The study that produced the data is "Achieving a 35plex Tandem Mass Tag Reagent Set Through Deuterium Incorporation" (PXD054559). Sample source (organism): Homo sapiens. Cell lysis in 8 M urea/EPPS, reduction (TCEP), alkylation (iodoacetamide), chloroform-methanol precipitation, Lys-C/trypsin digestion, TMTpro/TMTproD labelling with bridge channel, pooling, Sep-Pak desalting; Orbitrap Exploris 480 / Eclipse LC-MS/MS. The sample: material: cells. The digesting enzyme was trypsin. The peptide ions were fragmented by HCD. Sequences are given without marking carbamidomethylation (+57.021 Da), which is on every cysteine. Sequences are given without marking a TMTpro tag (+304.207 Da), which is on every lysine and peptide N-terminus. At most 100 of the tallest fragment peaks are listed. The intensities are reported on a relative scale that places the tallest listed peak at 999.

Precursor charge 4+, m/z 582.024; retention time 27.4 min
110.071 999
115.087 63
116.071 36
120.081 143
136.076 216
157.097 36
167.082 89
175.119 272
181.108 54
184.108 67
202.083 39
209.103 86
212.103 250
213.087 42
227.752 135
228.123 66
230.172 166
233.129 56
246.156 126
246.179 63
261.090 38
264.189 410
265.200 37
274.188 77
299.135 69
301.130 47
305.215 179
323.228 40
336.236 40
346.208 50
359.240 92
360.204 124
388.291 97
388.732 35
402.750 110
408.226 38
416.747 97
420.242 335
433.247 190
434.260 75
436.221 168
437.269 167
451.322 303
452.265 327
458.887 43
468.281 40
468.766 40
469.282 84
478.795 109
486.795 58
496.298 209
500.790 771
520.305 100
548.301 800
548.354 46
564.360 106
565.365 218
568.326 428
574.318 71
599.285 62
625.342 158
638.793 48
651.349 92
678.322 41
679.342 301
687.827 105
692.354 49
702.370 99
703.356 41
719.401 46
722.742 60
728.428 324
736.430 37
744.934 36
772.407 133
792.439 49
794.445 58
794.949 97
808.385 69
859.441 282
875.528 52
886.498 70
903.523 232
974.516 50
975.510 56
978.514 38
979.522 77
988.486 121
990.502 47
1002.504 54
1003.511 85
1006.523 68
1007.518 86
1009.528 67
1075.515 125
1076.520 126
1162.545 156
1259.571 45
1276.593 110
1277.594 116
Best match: DQMEGSPNSSESFEHIAR
Match probability: 99%
Close rivals: nothing close
Modified residues: only the fixed ones; Elemental formula: C90[13C]7H150N26[15N]2O36S; Theoretical neutral mass: 2324.0664 Da; Intensity explained: 40%; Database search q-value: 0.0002; Taxon: Homo sapiens; Observed mass: 2324.067 Da; Stretches of unproven order: G5-P7
Identified fragments: 175.12 = y1 +R; 246.16 = y2 +A; 359.24 = y3 +I; 496.30 = y4 +H; 625.34 = y5 +E; 772.41 = y6 +F; 859.44 = y7 +S; 988.49 = y8 +E; 1075.52 = y9 +S; 1162.55 = y10 +S; 1276.59 = y11 +N; 638.79 = y11(2+); 420.24 = b1 +D; 548.30 = b2 +Q; 679.34 = b3 +M; 808.39 = b4 +E; 1259.57 = y11-NH3; 678.32 = y12-H2O(2+); 520.31 = a2; 651.35 = a3; 299.14 = internal SPN; 110.07 = imm. H; 120.08 = imm. F; 305.22 = cleaved tag; 1076.52 = y9+i; 1277.59 = y11+i